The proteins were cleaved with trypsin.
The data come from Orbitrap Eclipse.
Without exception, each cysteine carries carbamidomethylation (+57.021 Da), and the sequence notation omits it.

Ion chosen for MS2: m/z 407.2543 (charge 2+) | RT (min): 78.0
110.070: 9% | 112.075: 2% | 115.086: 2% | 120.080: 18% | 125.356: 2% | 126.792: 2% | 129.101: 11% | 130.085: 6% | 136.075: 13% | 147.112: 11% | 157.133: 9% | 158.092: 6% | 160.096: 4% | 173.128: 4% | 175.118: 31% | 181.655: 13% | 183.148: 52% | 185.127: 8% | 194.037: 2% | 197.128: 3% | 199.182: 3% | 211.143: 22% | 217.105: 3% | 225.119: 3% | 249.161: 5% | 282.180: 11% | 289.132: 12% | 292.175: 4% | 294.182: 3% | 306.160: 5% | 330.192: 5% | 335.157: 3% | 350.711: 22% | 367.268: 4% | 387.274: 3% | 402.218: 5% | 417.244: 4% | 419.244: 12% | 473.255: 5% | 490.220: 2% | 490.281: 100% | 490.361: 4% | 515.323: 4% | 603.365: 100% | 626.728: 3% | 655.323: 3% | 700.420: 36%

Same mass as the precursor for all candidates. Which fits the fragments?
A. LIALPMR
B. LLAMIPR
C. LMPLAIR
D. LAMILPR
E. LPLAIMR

E
In terms of matched b and y ions, the counts are 4 for A, 3 for B, 3 for C, 4 for D and 8 for E.

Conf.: 0.99
Fragment annotation: 603.365 (y_5) | 490.281 (y_4) | 183.148 (a_2) | 700.420 (y_6) | 175.118 (y_1) | 211.143 (b_2) | 350.711 (y_6++) | 289.132 (y_2-NH3) | 419.244 (y_3) | 282.180 (int. PLA) | 157.133 (int. LA-CO) | 185.127 (int. LA) | 158.092 (y_1-NH3) | 306.160 (y_2) | 473.255 (y_4-NH3) | 402.218 (y_3-NH3)